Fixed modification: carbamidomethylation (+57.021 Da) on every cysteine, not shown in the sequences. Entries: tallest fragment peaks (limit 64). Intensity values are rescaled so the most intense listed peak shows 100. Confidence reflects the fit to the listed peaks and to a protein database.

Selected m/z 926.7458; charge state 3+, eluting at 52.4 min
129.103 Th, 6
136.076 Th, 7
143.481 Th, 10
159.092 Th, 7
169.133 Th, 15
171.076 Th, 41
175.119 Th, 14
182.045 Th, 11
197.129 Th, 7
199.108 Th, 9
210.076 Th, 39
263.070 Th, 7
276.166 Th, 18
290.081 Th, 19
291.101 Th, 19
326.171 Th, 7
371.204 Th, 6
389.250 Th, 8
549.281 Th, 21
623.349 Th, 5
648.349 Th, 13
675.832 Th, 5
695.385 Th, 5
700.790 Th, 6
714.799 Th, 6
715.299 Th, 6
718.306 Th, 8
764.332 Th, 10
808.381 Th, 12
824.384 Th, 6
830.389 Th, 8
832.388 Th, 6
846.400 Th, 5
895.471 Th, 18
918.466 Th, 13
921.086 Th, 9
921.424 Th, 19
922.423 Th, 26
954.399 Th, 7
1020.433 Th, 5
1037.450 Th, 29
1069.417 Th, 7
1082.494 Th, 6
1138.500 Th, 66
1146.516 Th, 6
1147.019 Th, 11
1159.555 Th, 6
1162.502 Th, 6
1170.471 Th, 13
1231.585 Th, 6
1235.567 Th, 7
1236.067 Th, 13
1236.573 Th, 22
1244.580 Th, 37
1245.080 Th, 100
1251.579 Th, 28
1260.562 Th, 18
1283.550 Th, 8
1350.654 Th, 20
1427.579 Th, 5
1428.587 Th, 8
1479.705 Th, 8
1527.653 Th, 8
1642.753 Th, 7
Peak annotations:
imm. Y 136.076
internal PV-CO 169.133
y1 175.119
internal PV 197.129
a2 263.070
y2 276.166
internal PVE 326.171
y3 389.250
y4 549.281
y5 648.349
y11^2 675.832
internal PVENYD 718.306
y6 808.381
y7 922.423
y8-NH3 1020.433
y8 1037.450
y9 1138.500
y18^2 1146.516
y18^2 isotope 1147.019
y20-H2O^2 1235.567
y20-NH3^2 1236.067
y20-NH3^2 isotope 1236.573
y20^2 1244.580
y20^2 isotope 1245.080
y10 1251.579
y11 1350.654
y12 1479.705
y13 1642.753
Candidate: (+27.99)-DM(+15.99)PVENYDKYEVLTDNCVCITR (60%); or DM(+15.99)PVENYDK(+27.99)YEVLTDNCVCITR (20%); or none of these (20%)
The fragments leave the site open.
Species: Caenorhabditis elegans
Observed mass: 2777.216 Da

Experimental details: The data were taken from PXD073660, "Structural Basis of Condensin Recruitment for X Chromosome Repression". Species sampled: Caenorhabditis elegans. Protein digestion was performed with trypsin. The experiment used Orbitrap Ascend as its mass spectrometer.